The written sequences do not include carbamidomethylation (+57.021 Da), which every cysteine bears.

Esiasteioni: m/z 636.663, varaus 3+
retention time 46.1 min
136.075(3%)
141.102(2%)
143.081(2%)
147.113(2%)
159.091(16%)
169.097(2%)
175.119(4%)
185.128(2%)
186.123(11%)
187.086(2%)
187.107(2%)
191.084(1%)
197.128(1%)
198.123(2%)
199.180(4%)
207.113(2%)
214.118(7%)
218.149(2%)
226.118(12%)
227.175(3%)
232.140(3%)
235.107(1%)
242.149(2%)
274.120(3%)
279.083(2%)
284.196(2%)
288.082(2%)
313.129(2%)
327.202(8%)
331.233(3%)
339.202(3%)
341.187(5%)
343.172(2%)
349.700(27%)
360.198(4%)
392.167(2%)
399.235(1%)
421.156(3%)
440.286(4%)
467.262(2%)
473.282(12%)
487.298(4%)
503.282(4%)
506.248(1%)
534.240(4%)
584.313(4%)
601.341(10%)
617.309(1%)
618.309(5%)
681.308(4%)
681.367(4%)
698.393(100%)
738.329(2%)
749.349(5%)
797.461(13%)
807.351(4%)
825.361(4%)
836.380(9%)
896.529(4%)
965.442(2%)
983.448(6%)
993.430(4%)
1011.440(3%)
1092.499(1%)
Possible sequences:
  NVLIITDGVFSMDGDIAK (confident, 99%)
Modified residues: none | Elemental formula: C84H138N20O28S | Intensity explained: 18% | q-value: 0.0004 | Protein match: 8-amino-7-ketopelargonate synthase (SAMN05660923_01919, A0A1H2ZYZ6) | Position in protein: 174-191 | Protein's organism: Tepidimicrobium xylanilyticum | Precursor neutral mass: 1906.967 Da
Ions assigned: 147.113 y1, 186.123 a2, 214.118 b2, 218.149 y2, 327.202 b3, 331.233 y3, 440.286 b4, 503.282 y5, 618.309 y6, 749.349 y7, 836.380 y8, 965.442 y9-18, 983.448 y9
Another precursor seems to contribute: AAMM[+15.9949]LFGSWVVPQIQGR/3 at m/z 636.33, with 143.081 b2, 175.119 y1, 232.140 y2, 274.120 b3, 360.198 y3, 421.156 b4, 473.282 y4, 534.240 b5, 601.341 y5, 681.308 b6, 698.393 y6, 738.329 b7, 797.461 y7, 825.361 b8, 896.529 y8, 1011.440 b9

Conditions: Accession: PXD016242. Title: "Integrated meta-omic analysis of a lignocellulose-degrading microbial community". Protein cleavage by trypsin. Note that the data were acquired on Q Exactive with HCD fragmentation.